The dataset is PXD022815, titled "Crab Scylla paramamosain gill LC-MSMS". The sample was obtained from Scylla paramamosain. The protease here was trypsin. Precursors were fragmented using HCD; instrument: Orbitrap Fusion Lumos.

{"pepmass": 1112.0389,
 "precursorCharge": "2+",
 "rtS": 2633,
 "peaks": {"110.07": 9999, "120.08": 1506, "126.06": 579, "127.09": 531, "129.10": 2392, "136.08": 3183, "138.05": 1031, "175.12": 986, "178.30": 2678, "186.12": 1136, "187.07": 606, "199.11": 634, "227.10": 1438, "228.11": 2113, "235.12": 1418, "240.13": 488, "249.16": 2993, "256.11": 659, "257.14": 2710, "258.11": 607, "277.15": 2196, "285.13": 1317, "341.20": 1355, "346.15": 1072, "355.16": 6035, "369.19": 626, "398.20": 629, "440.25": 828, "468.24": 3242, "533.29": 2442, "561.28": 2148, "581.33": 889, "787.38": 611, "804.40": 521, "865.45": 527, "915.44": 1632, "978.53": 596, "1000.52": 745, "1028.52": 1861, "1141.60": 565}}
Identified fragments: 277.15 (b2) | 561.28 (b4) | 787.38 (b6) | 915.44 (b7) | 1028.52 (b8) | 1141.60 (b9) | 249.16 (a2) | 533.29 (a4) | 1000.52 (a8) | 258.11 (internal-DAA) | 355.16 (internal-PEQ) | 468.24 (internal-PEQL) | 581.33 (internal-PEQLI) | 110.07 (imm(H)) | 120.08 (imm(F)) | 136.08 (imm(Y))
Top candidate: YLFHPEQLITGKEDAANNY [0.80] or another sequence or form [0.20]